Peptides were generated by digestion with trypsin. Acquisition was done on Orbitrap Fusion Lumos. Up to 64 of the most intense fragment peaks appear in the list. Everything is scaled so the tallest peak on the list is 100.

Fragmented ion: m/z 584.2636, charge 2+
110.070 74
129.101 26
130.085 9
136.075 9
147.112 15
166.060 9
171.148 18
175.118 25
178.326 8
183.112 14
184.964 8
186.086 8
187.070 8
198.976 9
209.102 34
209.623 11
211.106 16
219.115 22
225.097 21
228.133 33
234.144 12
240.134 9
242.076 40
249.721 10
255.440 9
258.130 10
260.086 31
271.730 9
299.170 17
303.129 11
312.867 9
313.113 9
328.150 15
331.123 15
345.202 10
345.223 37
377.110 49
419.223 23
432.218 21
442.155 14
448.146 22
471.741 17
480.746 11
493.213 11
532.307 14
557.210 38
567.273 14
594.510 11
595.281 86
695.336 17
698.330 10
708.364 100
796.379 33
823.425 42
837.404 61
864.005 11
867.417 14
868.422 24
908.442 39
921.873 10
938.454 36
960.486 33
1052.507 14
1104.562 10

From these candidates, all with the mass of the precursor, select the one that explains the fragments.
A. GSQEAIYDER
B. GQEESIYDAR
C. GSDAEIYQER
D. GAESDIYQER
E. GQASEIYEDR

C: GSDAEIYQER. A count of matched b and y ions gives 2 for A, 2 for B, 8 for C, 4 for D and 3 for E.

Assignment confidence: 99%
Labelled peaks: imm Y 136.075, y1 175.118, b3-H2O 242.076, b3 260.086, a4 303.129, b4-H2O 313.113, b4 331.123, y3 432.218, b5-H2O 442.155, y4 595.281, y5 708.364, y6 837.404, y7 908.442